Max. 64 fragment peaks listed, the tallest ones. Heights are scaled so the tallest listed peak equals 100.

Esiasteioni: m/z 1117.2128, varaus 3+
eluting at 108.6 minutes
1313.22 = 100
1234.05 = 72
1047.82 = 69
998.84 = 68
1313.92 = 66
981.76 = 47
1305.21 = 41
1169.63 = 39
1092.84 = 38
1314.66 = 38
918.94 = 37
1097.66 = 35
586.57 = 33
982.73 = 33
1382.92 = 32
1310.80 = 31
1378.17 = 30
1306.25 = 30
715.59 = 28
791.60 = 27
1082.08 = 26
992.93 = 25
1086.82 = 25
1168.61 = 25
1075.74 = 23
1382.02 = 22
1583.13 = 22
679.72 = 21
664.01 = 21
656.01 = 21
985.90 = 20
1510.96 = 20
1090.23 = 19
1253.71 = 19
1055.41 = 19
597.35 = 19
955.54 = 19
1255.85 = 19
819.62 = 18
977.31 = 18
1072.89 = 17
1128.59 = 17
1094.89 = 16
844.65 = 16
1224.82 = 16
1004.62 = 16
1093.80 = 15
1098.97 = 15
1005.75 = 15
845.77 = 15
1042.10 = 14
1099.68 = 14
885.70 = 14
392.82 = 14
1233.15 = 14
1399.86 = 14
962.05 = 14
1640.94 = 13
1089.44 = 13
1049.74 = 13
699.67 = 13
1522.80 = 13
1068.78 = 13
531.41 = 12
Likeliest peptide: (pyro)-QVEQEKC(cam)ELQAALEEAEASLEHEEGKILR [possible] / (pyro)-QVEQEKC(cam)EIQAALEEAEASLEHEEGKILR [possible]
Measured neutral mass: 3348.617 Da
Peak annotations under the best match: 586.57 is y5 | 597.35 is b5 | 656.01 is y11^2 | 664.01 is b11^2 | 699.67 is b12^2 | 715.59 is y6 | 791.60 is y14^2 | 844.65 is y7 | 918.94 is y24^3 | 977.31 is y17^2 | 981.76 is y8 | 982.73 is y8 M+1 | 1099.68 is a9 | 1168.61 is y21^2 | 1233.15 is y22^2 | 1253.71 is b22^2 | 1255.85 is b10 | 1310.80 is y11 | 1313.22 is y23^2 | 1382.02 is y12 | 1382.92 is b24^2 | 1510.96 is y13 | 1522.80 is b27-18^2

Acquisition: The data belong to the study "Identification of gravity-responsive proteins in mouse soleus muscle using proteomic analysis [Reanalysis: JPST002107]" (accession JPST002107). This sample is of Mus musculus origin. The proteins were cleaved with trypsin. Fragmentation by CID; spectra measured on LTQ Orbitrap Elite. Low-resolution MS/MS; allow 0.5 m/z on fragment masses.